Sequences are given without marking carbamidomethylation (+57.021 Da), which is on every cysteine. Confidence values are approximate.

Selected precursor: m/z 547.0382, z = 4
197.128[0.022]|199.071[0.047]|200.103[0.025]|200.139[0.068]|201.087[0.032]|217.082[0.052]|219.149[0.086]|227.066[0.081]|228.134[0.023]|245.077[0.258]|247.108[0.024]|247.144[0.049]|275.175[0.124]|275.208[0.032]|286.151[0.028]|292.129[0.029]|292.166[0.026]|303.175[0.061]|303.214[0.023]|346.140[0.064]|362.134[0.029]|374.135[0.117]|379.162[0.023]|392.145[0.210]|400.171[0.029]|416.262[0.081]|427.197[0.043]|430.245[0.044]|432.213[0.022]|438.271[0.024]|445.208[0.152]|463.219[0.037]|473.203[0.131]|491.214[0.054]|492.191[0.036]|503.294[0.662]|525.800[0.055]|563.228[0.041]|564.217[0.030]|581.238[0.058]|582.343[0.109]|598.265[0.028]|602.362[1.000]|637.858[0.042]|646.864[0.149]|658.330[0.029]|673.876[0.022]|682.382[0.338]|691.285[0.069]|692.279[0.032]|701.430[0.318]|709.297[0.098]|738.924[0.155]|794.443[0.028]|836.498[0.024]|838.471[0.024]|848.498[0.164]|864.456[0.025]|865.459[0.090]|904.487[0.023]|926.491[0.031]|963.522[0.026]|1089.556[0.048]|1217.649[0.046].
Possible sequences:
1. QYSMAQIAELVDREIYKK, 99%
Elemental formula: C97H157N25O30S
Calculated mass: 2184.1249 Da
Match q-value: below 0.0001
From protein: NADH dehydrogenase (Ubiquinone)-like protein (CTHT_0048740, G0SB35)
Location: 252-269
Neutral mass: 2184.124 Da
Assignments: y2 at 275.208, y3 at 438.271, y6 at 836.498, y8++ at 525.800, y9++ at 582.343, y10++ at 646.864, y11++ at 682.382, y12++ at 738.924, y14++ at 838.471, b2 at 292.129, b3 at 379.162, b5 at 581.238, b6 at 709.297, y10-H2O++ at 637.858, y11-NH3++ at 673.876, y13-NH3++ at 794.443, b3-NH3 at 362.134, b4-H2O at 492.191, b5-H2O at 563.228, b5-NH3 at 564.217, b6-H2O at 691.285

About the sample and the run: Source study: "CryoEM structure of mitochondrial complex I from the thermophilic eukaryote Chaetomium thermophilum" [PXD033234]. The sample under study is from Thermochaetoides thermophila. Mitochondrial complex I was purified from the thermophilic fungus Chaetomium thermophilum for a cryo-EM structure study. A single proteomic run checks the protein composition of the purified complex. Experimental condition: material: purified mitochondrial complex I. The proteins underwent trypsin digestion. Spectra were acquired by HCD fragmentation; the instrument was Orbitrap Fusion Lumos.